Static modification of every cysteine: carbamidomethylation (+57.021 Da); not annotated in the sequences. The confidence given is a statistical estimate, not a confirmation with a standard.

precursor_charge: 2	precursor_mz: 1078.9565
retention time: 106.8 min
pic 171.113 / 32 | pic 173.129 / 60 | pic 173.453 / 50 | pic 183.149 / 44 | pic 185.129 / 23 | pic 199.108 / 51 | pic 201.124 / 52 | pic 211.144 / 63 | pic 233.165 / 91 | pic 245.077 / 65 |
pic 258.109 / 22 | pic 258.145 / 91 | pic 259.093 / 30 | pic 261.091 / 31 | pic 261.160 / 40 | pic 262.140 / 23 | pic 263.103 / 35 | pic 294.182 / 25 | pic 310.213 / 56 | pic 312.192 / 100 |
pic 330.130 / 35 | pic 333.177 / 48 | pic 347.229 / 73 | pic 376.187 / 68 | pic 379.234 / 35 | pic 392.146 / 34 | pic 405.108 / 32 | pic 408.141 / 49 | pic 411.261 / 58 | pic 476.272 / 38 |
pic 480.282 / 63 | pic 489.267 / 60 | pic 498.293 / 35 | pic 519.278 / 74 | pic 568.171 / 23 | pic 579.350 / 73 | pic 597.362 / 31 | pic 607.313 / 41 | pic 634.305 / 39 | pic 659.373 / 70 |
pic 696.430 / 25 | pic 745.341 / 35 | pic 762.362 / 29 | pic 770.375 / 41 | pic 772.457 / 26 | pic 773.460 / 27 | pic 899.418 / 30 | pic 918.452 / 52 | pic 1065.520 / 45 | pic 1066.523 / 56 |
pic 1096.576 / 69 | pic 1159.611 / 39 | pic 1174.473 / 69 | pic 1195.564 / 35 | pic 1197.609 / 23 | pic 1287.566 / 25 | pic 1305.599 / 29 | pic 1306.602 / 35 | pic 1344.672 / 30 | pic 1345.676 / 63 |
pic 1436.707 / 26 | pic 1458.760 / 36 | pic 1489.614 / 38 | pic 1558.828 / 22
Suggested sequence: LFDEYSDICDEYMESLK
Match probability: 0.99
Modifications: only the fixed ones; Elemental formula: C94H137N19O35S2; Calculated monoisotopic mass: 2155.8966 Da; Cleavages seen: 10 of 16; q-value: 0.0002; From protein: DUF1963 domain-containing protein (HMPREF0397_0534, D5RBE9); Taxon: Fusobacterium nucleatum
Marked peaks:
pic 171.113 / 32 n/a | pic 173.129 / 60 n/a | pic 173.453 / 50 n/a | pic 183.149 / 44 n/a | pic 185.129 / 23 n/a | pic 199.108 / 51 n/a | pic 201.124 / 52 n/a | pic 211.144 / 63 n/a | pic 233.165 / 91 a2 | pic 245.077 / 65 n/a |
pic 258.109 / 22 n/a | pic 258.145 / 91 n/a | pic 259.093 / 30 n/a | pic 261.091 / 31 n/a | pic 261.160 / 40 b2 | pic 262.140 / 23 n/a | pic 263.103 / 35 n/a | pic 294.182 / 25 n/a | pic 310.213 / 56 n/a | pic 312.192 / 100 n/a |
pic 330.130 / 35 n/a | pic 333.177 / 48 n/a | pic 347.229 / 73 y3 | pic 376.187 / 68 b3 | pic 379.234 / 35 n/a | pic 392.146 / 34 n/a | pic 405.108 / 32 n/a | pic 408.141 / 49 n/a | pic 411.261 / 58 n/a | pic 476.272 / 38 y4 |
pic 480.282 / 63 n/a | pic 489.267 / 60 n/a | pic 498.293 / 35 n/a | pic 519.278 / 74 n/a | pic 568.171 / 23 n/a | pic 579.350 / 73 n/a | pic 597.362 / 31 n/a | pic 607.313 / 41 y5 | pic 634.305 / 39 n/a | pic 659.373 / 70 n/a |
pic 696.430 / 25 n/a | pic 745.341 / 35 n/a | pic 762.362 / 29 n/a | pic 770.375 / 41 y6 | pic 772.457 / 26 n/a | pic 773.460 / 27 n/a | pic 899.418 / 30 y7 | pic 918.452 / 52 n/a | pic 1065.520 / 45 n/a | pic 1066.523 / 56 n/a |
pic 1096.576 / 69 n/a | pic 1159.611 / 39 n/a | pic 1174.473 / 69 y9 | pic 1195.564 / 35 n/a | pic 1197.609 / 23 n/a | pic 1287.566 / 25 y10 | pic 1305.599 / 29 n/a | pic 1306.602 / 35 n/a | pic 1344.672 / 30 n/a | pic 1345.676 / 63 n/a |
pic 1436.707 / 26 n/a | pic 1458.760 / 36 n/a | pic 1489.614 / 38 y12 | pic 1558.828 / 22 n/a

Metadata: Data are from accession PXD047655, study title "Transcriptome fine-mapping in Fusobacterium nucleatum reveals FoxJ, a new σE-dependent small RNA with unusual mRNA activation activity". The analysed material came from Fusobacterium nucleatum subsp. nucleatum ATCC 23726. The sample: strain: ATCC 23726; material: cells; genome: NZ_CP028109.1. Proteolytic enzyme: trypsin. Instrument: Orbitrap Fusion, HCD.